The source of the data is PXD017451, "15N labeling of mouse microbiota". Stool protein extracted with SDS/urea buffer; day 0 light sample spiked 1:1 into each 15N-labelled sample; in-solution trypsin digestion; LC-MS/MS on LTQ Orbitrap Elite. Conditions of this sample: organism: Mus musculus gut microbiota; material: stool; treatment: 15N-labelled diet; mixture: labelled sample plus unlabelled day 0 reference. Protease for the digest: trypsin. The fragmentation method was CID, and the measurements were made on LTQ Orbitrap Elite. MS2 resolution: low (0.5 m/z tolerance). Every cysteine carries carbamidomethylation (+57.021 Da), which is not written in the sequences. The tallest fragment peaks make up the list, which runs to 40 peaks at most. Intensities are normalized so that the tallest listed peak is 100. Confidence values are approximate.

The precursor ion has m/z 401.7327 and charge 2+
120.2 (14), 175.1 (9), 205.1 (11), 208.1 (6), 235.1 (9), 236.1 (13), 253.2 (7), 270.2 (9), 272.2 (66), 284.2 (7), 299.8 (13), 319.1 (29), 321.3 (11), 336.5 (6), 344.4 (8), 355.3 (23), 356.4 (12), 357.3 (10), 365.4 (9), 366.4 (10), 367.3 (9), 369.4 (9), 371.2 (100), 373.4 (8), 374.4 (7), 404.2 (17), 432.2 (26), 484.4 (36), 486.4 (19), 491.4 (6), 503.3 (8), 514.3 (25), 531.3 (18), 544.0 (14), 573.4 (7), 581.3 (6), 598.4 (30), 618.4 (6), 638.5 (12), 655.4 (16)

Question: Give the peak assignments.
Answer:
175.1  y1 +R
272.2  y2 +P
371.2  y3 +V
484.4  y4 +L
598.4  y5 +N
299.8  y5++
655.4  y6 +G
205.1  b2 +FG
319.1  b3 +N
432.2  b4 +L
531.3  b5 +V
581.3  y5-NH3
514.3  b5-NH3
404.2  a4
503.3  a5

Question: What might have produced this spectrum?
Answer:
1) FGNLVPR (prob. 99%)

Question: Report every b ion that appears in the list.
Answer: b2, b3, b4 and b5.

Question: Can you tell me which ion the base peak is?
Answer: Ion: y3. m/z: 371.2. Corresponds to the last 3 residues (VPR), charge 1+.